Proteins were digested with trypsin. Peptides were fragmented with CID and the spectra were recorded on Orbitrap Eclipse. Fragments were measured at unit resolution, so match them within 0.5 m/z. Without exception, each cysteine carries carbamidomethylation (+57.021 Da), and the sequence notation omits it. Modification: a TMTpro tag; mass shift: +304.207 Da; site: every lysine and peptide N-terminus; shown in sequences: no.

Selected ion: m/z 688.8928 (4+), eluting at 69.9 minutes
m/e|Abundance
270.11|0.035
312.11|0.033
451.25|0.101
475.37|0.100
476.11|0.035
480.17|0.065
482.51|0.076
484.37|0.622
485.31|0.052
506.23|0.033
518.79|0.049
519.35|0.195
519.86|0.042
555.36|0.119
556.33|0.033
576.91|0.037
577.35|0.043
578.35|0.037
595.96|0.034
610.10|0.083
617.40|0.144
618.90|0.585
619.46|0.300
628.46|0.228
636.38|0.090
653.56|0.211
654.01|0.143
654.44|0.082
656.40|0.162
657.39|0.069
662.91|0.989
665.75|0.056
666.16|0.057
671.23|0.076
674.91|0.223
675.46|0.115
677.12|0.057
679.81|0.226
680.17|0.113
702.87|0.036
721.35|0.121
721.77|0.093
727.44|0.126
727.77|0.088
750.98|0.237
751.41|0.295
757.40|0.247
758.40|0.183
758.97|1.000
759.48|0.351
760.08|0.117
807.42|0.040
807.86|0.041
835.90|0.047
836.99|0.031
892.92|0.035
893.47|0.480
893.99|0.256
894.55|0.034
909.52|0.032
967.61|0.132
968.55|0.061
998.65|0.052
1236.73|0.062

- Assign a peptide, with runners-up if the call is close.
  EGNKPVDPAPGDPLTTAPVIR
Confidence: very high

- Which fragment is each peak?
  b9²⁺ at 758.97 | y4 at 484.37 | y12²⁺ at 618.90 | b12²⁺ at 893.47 | y15-H2O²⁺ at 751.41 | y7 at 757.40 | b7²⁺ at 674.91 | b4²⁺ at 519.35 | y6 at 656.40 | b6²⁺ at 617.40 | y9 at 967.61 | y5 at 555.36 | y6 13C at 657.39 | y12 at 1236.73 | y9 13C at 968.55 | y4 13C at 485.31 | b14²⁺ at 998.65 | b11²⁺ at 835.90 | a3 at 577.35 | b10²⁺ at 807.42 | y14²⁺ at 702.87 | y2-H2O at 270.11 | y5 13C at 556.33

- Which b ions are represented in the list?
  b4, b6, b7, b9, b10, b11, b12 and b14.